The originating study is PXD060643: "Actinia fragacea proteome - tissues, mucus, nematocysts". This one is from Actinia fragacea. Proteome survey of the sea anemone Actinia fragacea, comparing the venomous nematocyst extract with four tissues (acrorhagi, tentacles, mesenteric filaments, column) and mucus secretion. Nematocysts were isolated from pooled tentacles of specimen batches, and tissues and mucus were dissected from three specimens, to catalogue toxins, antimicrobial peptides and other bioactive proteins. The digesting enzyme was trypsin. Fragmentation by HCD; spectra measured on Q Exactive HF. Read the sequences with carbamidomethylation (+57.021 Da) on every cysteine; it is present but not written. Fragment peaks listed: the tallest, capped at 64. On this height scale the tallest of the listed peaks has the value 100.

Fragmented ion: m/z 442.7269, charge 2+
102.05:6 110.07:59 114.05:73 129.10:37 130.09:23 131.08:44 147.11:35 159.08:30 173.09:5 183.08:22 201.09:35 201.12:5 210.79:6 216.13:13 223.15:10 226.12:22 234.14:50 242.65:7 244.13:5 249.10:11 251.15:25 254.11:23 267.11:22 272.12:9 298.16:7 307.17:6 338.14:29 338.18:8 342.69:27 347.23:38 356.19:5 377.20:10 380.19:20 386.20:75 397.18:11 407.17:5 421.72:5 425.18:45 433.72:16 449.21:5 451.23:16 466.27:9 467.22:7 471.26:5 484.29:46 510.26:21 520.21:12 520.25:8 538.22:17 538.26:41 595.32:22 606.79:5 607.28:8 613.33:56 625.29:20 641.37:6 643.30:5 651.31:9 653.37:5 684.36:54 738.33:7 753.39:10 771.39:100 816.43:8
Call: (ac)-ASAEHLSK [99%]
Modified residues: acetylation on the N-terminus
Formula: C37H61N11O14
Calculated monoisotopic mass: 883.4399 Da
Share of listed intensity explained: 86%
Bond coverage: 7 of 7
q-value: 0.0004
From protein: Tropomyosin-1-like (LOC116306804, A0A6P8J419)
Location: 2-9
Fragment assignments: 771.39 y7, 386.20 y7 2+, 114.05 b1, 110.07 Imm-H, 613.33 y5, 684.36 y6, 234.14 y2, 484.29 y4, 425.18 SAEH internal, 131.08 SA-CO internal, 347.23 y3, 129.10 y1-H2O, 147.11 y1, 201.09 b2, 159.08 SA internal, 338.14 AEH internal, 342.69 y6 2+, 251.15 HL internal, 130.09 y1-NH3, 254.11 b3-H2O, 267.11 EH internal, 595.32 y5-H2O, 183.08 b2-H2O, 380.19 EHL internal, 538.22 b5, 433.72 parent-H2O 2+, 451.23 AEHL internal, 216.13 y2-H2O, 520.21 b5-H2O, 249.10 EH-H2O internal, 753.39 y7-H2O, 223.15 HL-CO internal, 377.20 y7-H2O 2+, 272.12 b3, 651.31 b6, 466.27 y4-H2O, 338.18 HLS internal, 242.65 y4 2+, 298.16 y5-H2O 2+, 738.33 b7, 467.22 EHLS internal, 102.05 Imm-E, 307.17 y5 2+, 244.13 a3, 201.12 LS internal, 173.09 a2